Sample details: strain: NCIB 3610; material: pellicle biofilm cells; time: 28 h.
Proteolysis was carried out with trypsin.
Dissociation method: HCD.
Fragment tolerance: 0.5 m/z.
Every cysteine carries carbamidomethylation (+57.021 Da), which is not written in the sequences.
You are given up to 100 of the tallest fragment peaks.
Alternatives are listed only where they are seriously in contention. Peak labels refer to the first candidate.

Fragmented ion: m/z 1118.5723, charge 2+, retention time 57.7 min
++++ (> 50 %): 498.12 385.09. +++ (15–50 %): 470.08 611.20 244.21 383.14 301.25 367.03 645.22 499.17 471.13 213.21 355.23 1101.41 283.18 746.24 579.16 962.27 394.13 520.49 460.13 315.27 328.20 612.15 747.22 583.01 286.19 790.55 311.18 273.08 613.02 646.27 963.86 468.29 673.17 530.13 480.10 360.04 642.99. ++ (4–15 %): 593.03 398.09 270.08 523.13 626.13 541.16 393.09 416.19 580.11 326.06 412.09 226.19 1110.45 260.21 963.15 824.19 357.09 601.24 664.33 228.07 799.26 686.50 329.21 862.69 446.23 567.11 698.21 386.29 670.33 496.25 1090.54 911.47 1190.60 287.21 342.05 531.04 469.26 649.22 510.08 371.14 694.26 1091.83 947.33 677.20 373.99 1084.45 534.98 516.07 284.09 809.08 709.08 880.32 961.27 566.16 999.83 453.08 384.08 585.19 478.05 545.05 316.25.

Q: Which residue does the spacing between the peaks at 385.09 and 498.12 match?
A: The gap equals 113.03 and corresponds to leucine or isoleucine (L/I), which has a residue mass of 113.08.

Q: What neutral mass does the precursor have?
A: 2235.130 Da, the result of (m/z minus 1.00728) times 2.

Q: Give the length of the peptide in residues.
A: 21 residues.

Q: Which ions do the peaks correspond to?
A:
260.21,y2
460.13,y4
645.22,y6
746.24,y7
962.27,y9
1090.54,y10
328.20,b3
385.09,b4
498.12,b5
611.20,b6
698.21,b7
367.03,b4-H2O
480.10,b5-H2O
357.09,a4
470.08,a5
670.33,a7
386.29,b4+i
499.17,b5+i
612.15,b6+i
646.27,y6+i
963.15,y9+i

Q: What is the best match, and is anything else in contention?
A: DPDGLISFTSLQSETGQSLLK [0.99]

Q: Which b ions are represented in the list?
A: b3, b4, b5, b6 and b7.